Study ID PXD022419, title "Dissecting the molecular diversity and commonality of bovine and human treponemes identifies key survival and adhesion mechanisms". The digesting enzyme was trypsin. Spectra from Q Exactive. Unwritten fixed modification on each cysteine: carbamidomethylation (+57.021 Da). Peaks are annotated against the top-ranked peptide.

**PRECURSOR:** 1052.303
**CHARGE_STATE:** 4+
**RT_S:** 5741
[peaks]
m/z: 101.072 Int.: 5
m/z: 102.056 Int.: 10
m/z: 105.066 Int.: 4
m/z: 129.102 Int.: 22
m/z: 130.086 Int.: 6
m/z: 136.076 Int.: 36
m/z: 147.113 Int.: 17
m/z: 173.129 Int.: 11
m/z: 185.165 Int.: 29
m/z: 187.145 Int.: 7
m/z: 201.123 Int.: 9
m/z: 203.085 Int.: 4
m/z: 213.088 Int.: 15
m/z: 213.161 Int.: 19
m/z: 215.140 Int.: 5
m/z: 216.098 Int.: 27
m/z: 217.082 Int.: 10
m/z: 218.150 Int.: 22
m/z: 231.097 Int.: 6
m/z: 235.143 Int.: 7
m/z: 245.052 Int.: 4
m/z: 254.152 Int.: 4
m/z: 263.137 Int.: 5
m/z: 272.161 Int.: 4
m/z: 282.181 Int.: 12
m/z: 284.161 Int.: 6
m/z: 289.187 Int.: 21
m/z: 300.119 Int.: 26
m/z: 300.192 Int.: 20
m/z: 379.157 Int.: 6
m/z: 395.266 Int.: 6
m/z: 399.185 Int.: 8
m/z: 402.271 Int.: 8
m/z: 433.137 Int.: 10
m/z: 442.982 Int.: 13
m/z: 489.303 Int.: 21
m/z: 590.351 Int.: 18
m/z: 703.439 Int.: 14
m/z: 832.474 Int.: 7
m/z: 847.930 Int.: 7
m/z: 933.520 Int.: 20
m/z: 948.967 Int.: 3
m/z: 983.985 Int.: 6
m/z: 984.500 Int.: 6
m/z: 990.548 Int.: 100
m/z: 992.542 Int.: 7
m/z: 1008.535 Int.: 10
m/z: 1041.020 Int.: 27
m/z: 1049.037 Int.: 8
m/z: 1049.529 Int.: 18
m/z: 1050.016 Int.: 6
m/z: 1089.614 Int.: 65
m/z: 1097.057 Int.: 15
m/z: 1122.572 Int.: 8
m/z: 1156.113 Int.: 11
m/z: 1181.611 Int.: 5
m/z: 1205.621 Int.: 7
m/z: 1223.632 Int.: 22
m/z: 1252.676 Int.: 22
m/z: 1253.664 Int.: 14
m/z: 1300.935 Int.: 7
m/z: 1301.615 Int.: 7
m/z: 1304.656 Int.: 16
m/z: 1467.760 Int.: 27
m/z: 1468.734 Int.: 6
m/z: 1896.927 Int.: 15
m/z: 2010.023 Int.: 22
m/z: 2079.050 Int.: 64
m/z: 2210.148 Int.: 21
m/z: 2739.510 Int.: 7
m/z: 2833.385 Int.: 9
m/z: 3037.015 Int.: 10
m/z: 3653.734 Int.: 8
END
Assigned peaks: 147.113 is y(1) | 218.150 is y(2) | 289.187 is y(3) | 402.271 is y(4) | 489.303 is y(5) | 590.351 is y(6) | 703.439 is y(7) | 832.474 is y(8) | 933.520 is y(9) | 990.548 is y(10) | 1089.614 is y(11) | 1252.676 is y(12) | 1467.760 is y(14) | 213.161 is b(2) | 300.192 is b(3) | 1008.535 is b(9) | 1122.572 is b(10) | 1223.632 is b(11) | 847.930 is b(15)^2+ | 1896.927 is b(17) | 948.967 is b(17)^2+ | 2010.023 is b(18) | 1049.037 is b(19)^2+ | 2210.148 is b(20) | 129.102 is y(1)-H2O | 130.086 is y(1)-NH3 | 201.123 is y(2)-NH3 | 272.161 is y(3)-NH3 | 282.181 is b(3)-H2O | 395.266 is b(4)-H2O | 1205.621 is b(11)-H2O | 2079.050 is b(19)-H2O | 1097.057 is b(20)-NH3^2+ | 1304.656 is b(24)-H2O^2+ | 1468.734 is b(27)-H2O^2+ | 185.165 is a(2) | 187.145 is int(TI-CO) | 203.085 is int(MA) | 213.088 is int(ET-H2O) | 215.140 is int(TI) | 216.098 is int(NT) | 217.082 is int(SE) | 231.097 is int(ET) | 235.143 is int(YV-CO) | 263.137 is int(YV) | 433.137 is int(DDMA) | 101.072 is immonium Q | 102.056 is immonium E | 136.076 is immonium Y
Peptide matches:
1. LVSLVTHEENTKIDDMALSIVSETISQYVGTELTSLAAK (prob. 0.99)
Chemical formula: C183H305N45O65S
Share of listed intensity explained: 79%
Backbone bonds with an ion: 23 of 38
From protein: Flagellar motor switch protein FliN (fliN, A0A0B7H0B5)
Protein positions: 115-153
Order not fixed by the main ion series: L1-V2, L4-E9, K12-D15, M16-A17, V21-I25, S26-Q27